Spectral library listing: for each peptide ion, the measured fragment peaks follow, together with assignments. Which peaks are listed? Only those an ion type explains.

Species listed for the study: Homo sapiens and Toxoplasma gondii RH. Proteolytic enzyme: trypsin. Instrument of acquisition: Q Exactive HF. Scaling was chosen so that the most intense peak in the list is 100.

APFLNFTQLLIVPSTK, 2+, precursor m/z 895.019
120.081 7 imm. F
129.103 3 y1-H2O
141.103 4 a2
147.113 2 y1
169.097 5 b2
248.161 4 y2
268.130 3 internal-PST-H2O
286.142 2 internal-PST
316.167 19 b3
335.193 7 y3
340.257 3 internal-LLI
358.213 6 internal-PFL
414.236 9 y4-H2O
429.247 5 b4
432.246 100 y4
472.258 7 internal-PFLN
531.316 27 y5
543.294 5 b5
619.324 7 internal-PFLNF
644.398 12 y6
757.482 15 y7
919.464 15 b8
1032.557 19 b9
1099.672 37 y10
Estimated confidence: 99%

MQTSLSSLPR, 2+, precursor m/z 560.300
104.053 2 imm. M
158.093 2 y1-NH3
175.119 7 y1
255.146 3 y2-NH3
272.172 4 y2
472.286 3 y4
541.305 8 y5-H2O
648.313 4 b6
672.400 15 y6
759.437 32 y7
860.488 100 y8
971.519 17 y9-NH3
Estimated confidence: 90%

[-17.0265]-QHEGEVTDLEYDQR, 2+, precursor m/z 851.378
175.120 4 y1
221.104 6 a2
249.099 16 b2
286.152 2 y2-NH3
303.178 21 y2
350.146 3 a3
378.140 16 b3
418.209 2 y3
435.163 14 b4
536.210 11 a5
564.206 45 b5
581.271 12 y4
635.283 5 a6
645.260 1 b6-H2O
663.270 12 b6
710.312 15 y5
746.308 5 b7-H2O
823.397 43 y6
842.368 8 precursor-H2O(2+)
861.343 4 b8-H2O
879.350 15 b8
938.425 34 y7
1021.469 7 y8-H2O
1039.473 100 y8
1138.540 68 y9
1267.588 18 y10
1324.608 57 y11
1453.644 39 y12
Estimated confidence: 99%